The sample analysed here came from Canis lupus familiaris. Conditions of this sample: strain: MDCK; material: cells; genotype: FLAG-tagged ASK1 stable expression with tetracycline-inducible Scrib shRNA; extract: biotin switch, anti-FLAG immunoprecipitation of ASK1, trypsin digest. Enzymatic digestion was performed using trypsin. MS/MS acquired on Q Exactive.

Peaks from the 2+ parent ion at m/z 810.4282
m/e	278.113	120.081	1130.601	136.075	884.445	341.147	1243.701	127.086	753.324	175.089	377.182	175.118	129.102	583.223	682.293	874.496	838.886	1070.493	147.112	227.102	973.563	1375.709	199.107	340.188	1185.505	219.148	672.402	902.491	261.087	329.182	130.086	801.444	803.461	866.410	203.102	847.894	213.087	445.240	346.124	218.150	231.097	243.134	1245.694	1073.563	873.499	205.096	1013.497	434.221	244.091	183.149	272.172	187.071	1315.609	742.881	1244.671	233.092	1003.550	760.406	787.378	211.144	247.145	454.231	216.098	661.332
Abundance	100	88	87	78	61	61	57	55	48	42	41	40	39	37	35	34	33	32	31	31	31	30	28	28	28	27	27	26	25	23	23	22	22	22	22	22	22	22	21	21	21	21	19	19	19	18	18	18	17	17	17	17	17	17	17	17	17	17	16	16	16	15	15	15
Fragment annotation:
| m/z | ion |
|---|---|
| 175.118 | y1 +R |
| 434.221 | y3 +QM |
| 760.406 | y6 +VLN |
| 873.499 | y7 +I |
| 1073.563 | y9 +AE |
| 1130.601 | y10 +G |
| 1243.701 | y11 +L |
| 278.113 | b2 +YN |
| 377.182 | b3 +V |
| 261.087 | b2-NH3 |
| 136.075 | imm Y |
Best candidate: YNVLGAEIVLNQMR, strong
Modified residues: none
Molecular formula: C71H118N20O21S
Calculated monoisotopic mass: 1618.8501 Da
Explained intensity: 26%
Bonds covered: 8 of 13
Species: Canis lupus